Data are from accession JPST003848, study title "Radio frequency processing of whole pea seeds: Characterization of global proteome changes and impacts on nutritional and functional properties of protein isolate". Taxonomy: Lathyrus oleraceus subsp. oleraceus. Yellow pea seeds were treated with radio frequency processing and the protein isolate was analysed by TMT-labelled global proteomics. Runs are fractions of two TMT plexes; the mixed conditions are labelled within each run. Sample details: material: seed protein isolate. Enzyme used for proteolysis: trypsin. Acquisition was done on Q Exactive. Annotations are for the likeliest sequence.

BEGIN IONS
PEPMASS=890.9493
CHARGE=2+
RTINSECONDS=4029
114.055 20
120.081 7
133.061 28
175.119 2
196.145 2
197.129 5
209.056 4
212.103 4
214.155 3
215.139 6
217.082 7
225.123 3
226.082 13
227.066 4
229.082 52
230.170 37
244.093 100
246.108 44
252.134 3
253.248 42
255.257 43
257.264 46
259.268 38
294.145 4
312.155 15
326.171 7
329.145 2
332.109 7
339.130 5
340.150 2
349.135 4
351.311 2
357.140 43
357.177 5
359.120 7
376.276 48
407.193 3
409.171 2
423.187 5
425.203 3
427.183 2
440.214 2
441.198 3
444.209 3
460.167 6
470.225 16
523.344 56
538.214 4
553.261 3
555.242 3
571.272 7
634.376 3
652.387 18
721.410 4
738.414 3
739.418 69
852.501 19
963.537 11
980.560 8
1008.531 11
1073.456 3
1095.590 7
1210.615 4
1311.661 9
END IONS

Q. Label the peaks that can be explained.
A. y1 = 376.276, y2 = 523.344, y3 = 652.387, y4 = 739.418, y5 = 852.501, y6 = 980.560, y7 = 1095.590, y8 = 1210.615, y9 = 1311.661, b1 = 114.055, b2 = 229.082, b3 = 357.140, b4 = 470.225, b5 = 571.272, y3-18 = 634.376, y4-18 = 721.410, y6-17 = 963.537, b3-18 = 339.130, b5-18 = 553.261, a3 = 329.145, LT-18 internal = 197.129, LT internal = 215.139, TD internal = 217.082, DQ internal = 244.093, TDD internal = 332.109, DQL internal = 357.177, DDQ internal = 359.120, DQIS internal = 444.209, TDDQ internal = 460.167, Imm-F = 120.081, cleaved tag = 230.170

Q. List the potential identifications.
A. [Acetyl]-ADQLTDDQISEFK[TMT6plex]
Estimated confidence: 99%
Alternatives: none in contention

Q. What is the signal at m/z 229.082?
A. That peak, m/z 229.082, is b2: the first 2 residues (AD), charge 1+.

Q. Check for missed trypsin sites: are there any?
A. The peptide contains none.